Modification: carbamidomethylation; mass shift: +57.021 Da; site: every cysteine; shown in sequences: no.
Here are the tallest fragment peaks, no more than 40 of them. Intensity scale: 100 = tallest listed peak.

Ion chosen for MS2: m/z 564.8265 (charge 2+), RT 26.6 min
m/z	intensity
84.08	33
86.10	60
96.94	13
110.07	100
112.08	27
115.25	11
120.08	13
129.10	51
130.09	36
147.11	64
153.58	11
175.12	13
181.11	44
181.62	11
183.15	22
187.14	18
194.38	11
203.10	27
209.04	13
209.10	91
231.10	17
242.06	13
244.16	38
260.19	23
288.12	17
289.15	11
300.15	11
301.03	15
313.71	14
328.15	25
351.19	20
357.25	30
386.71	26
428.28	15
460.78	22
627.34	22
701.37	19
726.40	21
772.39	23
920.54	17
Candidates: {"HAHELLAPLK": "high"}
Elemental formula: C52H85N15O13 | Theoretical neutral mass: 1127.6451 Da | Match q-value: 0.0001 | Protein: peptidylprolyl isomerase (NITMOv2_4628, A0A0K2GJH1)
Fragment matches:
84.08	33	K-NH3 immonium
86.10	60	L/I immonium
96.94	13	?
110.07	100	H immonium
112.08	27	?
115.25	11	?
120.08	13	?
129.10	51	y1-H2O
130.09	36	y1-NH3
147.11	64	y1
153.58	11	?
175.12	13	?
181.11	44	a2
181.62	11	?
183.15	22	?
187.14	18	?
194.38	11	?
203.10	27	?
209.04	13	?
209.10	91	b2
231.10	17	?
242.06	13	?
244.16	38	?
260.19	23	y2
288.12	17	?
289.15	11	?
300.15	11	?
301.03	15	?
313.71	14	?
328.15	25	b3-H2O
351.19	20	b6^2+
357.25	30	y3
386.71	26	b7^2+
428.28	15	y4
460.78	22	y8^2+
627.34	22	?
701.37	19	b6
726.40	21	?
772.39	23	?
920.54	17	?

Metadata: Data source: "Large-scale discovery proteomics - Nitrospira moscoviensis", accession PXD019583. The sample derives from Nitrospira moscoviensis. The digestion used trypsin. Spectra were acquired on Q Exactive.